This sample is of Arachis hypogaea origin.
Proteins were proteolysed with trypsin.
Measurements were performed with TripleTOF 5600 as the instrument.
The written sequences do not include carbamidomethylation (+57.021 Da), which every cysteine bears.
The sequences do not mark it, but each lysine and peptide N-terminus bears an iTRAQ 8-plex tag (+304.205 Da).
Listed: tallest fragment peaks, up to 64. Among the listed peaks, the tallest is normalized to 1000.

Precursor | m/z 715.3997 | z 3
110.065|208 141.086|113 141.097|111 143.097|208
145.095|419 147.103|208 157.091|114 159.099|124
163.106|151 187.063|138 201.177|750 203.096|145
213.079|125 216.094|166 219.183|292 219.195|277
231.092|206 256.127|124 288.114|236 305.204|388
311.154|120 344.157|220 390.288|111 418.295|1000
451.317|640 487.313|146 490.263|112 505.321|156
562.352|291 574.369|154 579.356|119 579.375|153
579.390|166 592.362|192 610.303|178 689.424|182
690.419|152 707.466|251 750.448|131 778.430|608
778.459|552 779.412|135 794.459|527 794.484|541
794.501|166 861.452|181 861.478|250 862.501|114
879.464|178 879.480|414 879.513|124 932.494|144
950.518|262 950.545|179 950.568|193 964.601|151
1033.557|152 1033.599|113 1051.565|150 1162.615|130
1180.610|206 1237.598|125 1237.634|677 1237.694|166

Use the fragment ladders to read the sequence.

The precursor ion (m/z 715.3997, charge 3+) has a neutral mass of 2143.177 Da.

Reading from the C-terminal end, the y series starts at water plus a proton (19.018):
y1 451.317: +432.299 = K(+304.21)
y2 579.375: +128.058 = Q
y4 794.459: +215.084 = a gap that fits N + T, or Q + S (order open)
Spacing between the final y ion and MH+: 1349.73 = residues left unassigned

b ladder (N-terminus first), start = proton (1.007):
b1 418.295: +417.288 = L/I with the terminal +304.21
b2 505.321: +87.026 = S
b3 592.362: +87.041 = S
b? 778.430: +186.068 = a gap that fits W, or A + D, or E + G (order open)
b? 879.480: +101.050 = T
b? 950.518: +71.038 = A
b? 1051.565: +101.047 = T
b? 1180.610: +129.045 = E
b? 1237.634: +57.024 = G

b 1237.634 plus y 794.459 differs from the neutral mass plus two protons by 113.10 = L/I

So far the sequence reads LSS(186.068 Da)TATEGL(215.084 Da)QK, with masses in place of the unread parts. L = Leu or Ile.

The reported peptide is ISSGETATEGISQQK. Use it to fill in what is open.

- GE: calculated 186.064, observed 186.068
- SQ: calculated 215.091, observed 215.084
Whole peptide: calculated 2143.158 Da, measured 2143.177.

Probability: 0.99
Interpreted peaks:
  344.157 internal SQQ
  418.295 b1
  451.317 y1
  487.313 b2-H2O
  505.321 b2
  562.352 y2-NH3
  579.375 y2
  592.362 b3
  689.424 y3-H2O
  690.419 y3-NH3
  778.430 b5
  794.459 y4
  861.452 b6-H2O
  879.480 b6
  932.494 b7-H2O
  950.518 b7
  1033.557 b8-H2O
  1051.565 b8
  1180.610 b9
  1237.634 b10